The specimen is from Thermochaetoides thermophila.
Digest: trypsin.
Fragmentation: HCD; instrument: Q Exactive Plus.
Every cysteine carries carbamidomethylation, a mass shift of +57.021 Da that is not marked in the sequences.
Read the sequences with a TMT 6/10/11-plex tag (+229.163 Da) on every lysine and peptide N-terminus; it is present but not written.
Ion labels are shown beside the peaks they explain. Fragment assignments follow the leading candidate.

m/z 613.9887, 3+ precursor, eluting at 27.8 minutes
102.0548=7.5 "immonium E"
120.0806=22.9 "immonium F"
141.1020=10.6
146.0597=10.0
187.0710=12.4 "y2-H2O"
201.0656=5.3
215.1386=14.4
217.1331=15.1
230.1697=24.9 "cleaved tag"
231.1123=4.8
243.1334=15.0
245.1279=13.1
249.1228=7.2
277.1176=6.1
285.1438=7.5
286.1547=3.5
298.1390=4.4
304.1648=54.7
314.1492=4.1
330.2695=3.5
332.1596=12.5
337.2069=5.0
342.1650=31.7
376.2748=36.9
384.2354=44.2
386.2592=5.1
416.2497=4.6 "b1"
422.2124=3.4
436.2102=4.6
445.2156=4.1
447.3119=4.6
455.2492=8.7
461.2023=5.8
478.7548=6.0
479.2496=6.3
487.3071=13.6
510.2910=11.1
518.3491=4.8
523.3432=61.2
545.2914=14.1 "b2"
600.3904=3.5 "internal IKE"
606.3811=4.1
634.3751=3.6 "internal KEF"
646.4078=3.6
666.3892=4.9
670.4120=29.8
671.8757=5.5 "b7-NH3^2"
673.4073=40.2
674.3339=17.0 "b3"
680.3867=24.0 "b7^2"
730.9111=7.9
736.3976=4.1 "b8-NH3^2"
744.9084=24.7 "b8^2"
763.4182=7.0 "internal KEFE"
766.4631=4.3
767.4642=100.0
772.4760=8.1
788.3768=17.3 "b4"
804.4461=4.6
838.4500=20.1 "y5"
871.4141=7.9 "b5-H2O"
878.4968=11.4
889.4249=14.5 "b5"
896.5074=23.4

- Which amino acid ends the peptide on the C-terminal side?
  It is glycine (G).

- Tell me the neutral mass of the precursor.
  1838.944 Da = 3 × (m/z − 1.00728).

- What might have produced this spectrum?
  1) WEENTIKEFEG, probability 0.99

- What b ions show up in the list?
  b1, b2, b3, b4, b5, b7 and b8.

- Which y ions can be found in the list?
  y5.

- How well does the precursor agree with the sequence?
  Calculation gives m/z 613.9892, hence an error of -0.7 ppm.